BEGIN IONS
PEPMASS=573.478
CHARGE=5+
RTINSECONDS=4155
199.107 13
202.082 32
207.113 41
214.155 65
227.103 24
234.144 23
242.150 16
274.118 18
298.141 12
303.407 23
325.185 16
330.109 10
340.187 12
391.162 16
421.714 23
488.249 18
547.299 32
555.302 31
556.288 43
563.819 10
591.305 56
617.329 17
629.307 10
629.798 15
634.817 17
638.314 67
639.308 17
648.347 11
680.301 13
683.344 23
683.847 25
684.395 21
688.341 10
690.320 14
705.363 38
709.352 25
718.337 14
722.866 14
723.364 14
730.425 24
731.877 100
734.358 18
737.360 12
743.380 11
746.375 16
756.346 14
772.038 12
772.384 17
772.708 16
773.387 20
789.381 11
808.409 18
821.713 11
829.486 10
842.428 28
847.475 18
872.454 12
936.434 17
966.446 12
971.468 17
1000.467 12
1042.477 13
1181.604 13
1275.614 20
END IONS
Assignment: SNSFNSTFEHHLPPSPLEHGTPFQR, secure, 99%
Modified residues: none | Monoisotopic mass: 2862.3474 Da | Protein match: Regulation of nuclear pre-mRNA domain-containing protein 2 (RPRD2, Q5VT52) | Location: 1183-1207 | Precursor neutral mass: 2862.354 Da
Fragment matches:
ion	m/z
b2+	202.082
int. PLE	340.187
y7++	421.714
y13+++	488.249
y4+	547.299
y10++	591.305
y16+++	617.329
y11++	634.817
y5+	648.347
y12++	683.344
y12++ iso1	683.847
y6-NH3+	688.341
y6+	705.363
y18+++	709.352
y13-H2O++	722.866
y13-NH3++	723.364
y13++	731.877
y20+++	772.038
y7+	842.428
y8+	971.468
y10+	1181.604

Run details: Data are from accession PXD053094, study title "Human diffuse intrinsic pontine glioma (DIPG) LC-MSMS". The origin of the sample is Homo sapiens. Sample details: material: anti-Flag immunoprecipitate from whole-cell lysate; extract: Flag affinity pull-down, SDS-PAGE gel bands. Enzyme: trypsin. Instrument: Q Exactive HF; fragmentation: HCD.